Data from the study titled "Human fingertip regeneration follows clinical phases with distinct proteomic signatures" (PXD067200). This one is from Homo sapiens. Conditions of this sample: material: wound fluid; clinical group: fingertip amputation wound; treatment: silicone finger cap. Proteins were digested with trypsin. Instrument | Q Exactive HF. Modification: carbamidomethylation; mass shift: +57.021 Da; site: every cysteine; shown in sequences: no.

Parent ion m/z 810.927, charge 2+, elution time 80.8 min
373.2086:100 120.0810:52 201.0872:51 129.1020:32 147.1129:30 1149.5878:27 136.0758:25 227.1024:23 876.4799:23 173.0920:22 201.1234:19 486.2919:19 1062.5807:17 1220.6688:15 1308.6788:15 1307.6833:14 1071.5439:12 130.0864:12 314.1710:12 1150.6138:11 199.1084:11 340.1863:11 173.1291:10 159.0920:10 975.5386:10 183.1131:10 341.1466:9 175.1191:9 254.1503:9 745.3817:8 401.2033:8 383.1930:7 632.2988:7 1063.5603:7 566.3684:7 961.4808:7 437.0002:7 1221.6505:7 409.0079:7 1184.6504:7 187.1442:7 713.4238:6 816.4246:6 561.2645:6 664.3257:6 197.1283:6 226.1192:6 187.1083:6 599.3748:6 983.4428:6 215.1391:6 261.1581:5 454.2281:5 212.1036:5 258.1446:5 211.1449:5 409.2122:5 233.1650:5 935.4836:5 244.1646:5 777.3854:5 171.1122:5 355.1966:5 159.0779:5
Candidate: AELSASSVYNLLPEK - near certain
Elemental formula: C72H117N17O25; Monoisotopic mass: 1619.8407 Da; Bonds covered: 10 of 14; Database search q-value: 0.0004; Source protein: Alpha-2-macroglobulin (A2M, P01023); Position in protein: 611-625; Taxon: Homo sapiens
Peak identities: y1+ 147.1129 | y3+ 373.2086 | y4+ 486.2919 | y5+ 599.3748 | y6+ 713.4238 | y7+ 876.4799 | y9+ 1062.5807 | y12+ 1307.6833 | b2+ 201.0872 | b3+ 314.1710 | b4+ 401.2033 | b8+ 745.3817 | y1-H2O+ 129.1020 | y1-NH3+ 130.0864 | y2-H2O+ 258.1446 | y3-H2O+ 355.1966 | b4-H2O+ 383.1930 | b5-H2O+ 454.2281 | a2+ 173.0920 | internal SA 159.0779 | internal LS-CO 173.1291 | internal LS-H2O 183.1131 | internal SV 187.1083 | internal PE-CO 199.1084 | internal LS 201.1234 | internal LP 211.1449 | internal PE 227.1024 | internal LPE 340.1863 | imm Y 136.0758 | y12+ M+1 1308.6788